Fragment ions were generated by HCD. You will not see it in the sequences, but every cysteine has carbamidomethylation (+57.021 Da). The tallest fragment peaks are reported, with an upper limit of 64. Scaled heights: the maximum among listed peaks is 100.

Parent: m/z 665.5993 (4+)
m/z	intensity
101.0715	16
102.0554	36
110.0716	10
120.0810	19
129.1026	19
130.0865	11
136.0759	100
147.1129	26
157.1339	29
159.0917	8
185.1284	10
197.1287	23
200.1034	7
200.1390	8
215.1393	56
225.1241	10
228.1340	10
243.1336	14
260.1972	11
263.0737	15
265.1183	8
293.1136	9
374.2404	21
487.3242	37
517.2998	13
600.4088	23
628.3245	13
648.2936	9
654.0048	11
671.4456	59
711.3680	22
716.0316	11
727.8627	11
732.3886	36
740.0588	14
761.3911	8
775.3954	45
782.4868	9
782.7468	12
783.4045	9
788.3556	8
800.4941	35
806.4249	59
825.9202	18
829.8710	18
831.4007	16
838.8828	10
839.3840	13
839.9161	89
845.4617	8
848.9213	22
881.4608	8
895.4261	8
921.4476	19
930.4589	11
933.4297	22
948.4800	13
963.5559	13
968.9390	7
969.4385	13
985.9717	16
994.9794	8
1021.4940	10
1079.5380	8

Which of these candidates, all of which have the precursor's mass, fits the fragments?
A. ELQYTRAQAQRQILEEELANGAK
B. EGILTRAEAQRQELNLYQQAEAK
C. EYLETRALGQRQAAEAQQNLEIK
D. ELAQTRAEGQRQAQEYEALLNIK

The answer is D. Match counts for b and y ions: 3 for A, 2 for B, 4 for C and 15 for D.

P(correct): 99%
Fragment ions: Imm-Y at 136.0759, b15-H2O^2 at 839.9161, y21^3 at 806.4249, y6 at 671.4456, a2 at 215.1393, b14-H2O^2 at 775.3954, y4 at 487.3242, a1 at 102.0554, y7 at 800.4941, LA-CO internal at 157.1339, y1 at 147.1129, y5 at 600.4088, b13-H2O^2 at 711.3680, b15^2 at 848.9213, y3 at 374.2404, b16-H2O^2 at 921.4476, y1-H2O at 129.1026, b17-H2O^2 at 985.9717, Imm-Q at 101.0715, y19^3 at 740.0588, b2 at 243.1336, y8 at 963.5559, y20^3 at 782.7468, b16^2 at 930.4589, y2 at 260.1972, y1-NH3 at 130.0865, LA internal at 185.1284, b18-H2O^2 at 1021.4940, LN internal at 228.1340, b2-H2O at 225.1241, EY internal at 293.1136, EY-CO internal at 265.1183, LN-CO internal at 200.1390, b17^2 at 994.9794, AQ internal at 200.1034